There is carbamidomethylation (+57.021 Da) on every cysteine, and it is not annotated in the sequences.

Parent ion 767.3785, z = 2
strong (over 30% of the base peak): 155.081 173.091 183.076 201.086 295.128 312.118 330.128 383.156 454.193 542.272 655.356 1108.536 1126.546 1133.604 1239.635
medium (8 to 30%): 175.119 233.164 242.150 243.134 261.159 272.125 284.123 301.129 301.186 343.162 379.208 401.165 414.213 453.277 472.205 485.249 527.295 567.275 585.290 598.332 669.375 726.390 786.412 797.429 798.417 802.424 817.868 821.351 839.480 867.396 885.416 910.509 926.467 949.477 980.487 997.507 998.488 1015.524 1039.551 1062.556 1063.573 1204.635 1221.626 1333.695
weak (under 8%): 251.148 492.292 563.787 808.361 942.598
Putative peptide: EAEAAIYHLQLFE
Confidence: 99%
Modifications: none | Formula: C71H104N16O22 | Mass error: -5.6 ppm | Explained intensity: 78% | Cleavages seen: 10 of 12 | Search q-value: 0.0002 | Peptide ends: one end was not made by the enzyme | Order not shown by the fragments: E1-A2, F12-E13
Fragment assignments: a2 173.09; b2-H2O 183.08; b2 201.09; LF-CO internal 233.16; LQ internal 242.15; HL internal 251.15; LF internal 261.16; AEA internal 272.13; y2 295.13; YH internal 301.13; b3-H2O 312.12; b3 330.13; AEAA internal 343.16; HLQ internal 379.21; b4-H2O 383.16; b4 401.17; IYH internal 414.21; b5-H2O 454.19; b5 472.21; AIYH internal 485.25; HLQL internal 492.29; IYHL internal 527.30; YHLQ internal 542.27; b10 2+ 563.79; b6-H2O 567.28; b6 585.29; y6 786.41; b8-H2O 867.40; b8 885.42; y7 949.48; b9-H2O 980.49; b9 998.49; y8 1062.56; b10-H2O 1108.54; b10 1126.55; y9 1133.60; y10 1204.64; b11-H2O 1221.63; b11 1239.64; y11 1333.70

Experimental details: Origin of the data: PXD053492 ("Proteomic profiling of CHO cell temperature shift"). The sample under study is from Cricetulus griseus. Experimental condition: strain: CHO-K1 (monoclonal antibody producing); material: cells; medium: SFM-II; treatment: temperature shift to 31 °C. Enzyme: trypsin. Peptides were fragmented with HCD and the spectra were recorded on Orbitrap Eclipse.